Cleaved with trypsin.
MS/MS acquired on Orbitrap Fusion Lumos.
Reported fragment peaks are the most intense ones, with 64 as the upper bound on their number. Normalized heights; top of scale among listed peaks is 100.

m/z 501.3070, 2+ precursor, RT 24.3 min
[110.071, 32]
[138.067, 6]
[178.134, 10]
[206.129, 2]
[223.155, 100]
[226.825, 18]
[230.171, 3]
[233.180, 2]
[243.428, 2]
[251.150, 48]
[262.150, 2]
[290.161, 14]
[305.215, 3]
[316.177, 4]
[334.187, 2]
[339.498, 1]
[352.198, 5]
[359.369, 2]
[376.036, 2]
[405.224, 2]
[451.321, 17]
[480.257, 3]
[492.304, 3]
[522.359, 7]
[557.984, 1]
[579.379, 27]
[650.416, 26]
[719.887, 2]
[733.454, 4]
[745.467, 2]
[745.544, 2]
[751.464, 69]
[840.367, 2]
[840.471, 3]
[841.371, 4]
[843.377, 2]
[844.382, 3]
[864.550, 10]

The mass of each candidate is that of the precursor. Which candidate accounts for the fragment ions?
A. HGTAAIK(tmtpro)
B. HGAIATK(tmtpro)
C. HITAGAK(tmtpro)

(C)

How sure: 0.99
Matched peaks: y1 at 451.321, y2 at 522.359, y3 at 579.379, y4 at 650.416, y5 at 751.464, y6 at 864.550, b2 at 251.150, b3 at 352.198, b5 at 480.257, y5-18 at 733.454, b3-18 at 334.187, b4-18 at 405.224, a2 at 223.155, parent-18(2+) at 492.304, immonium H at 110.071, tag ion at 305.215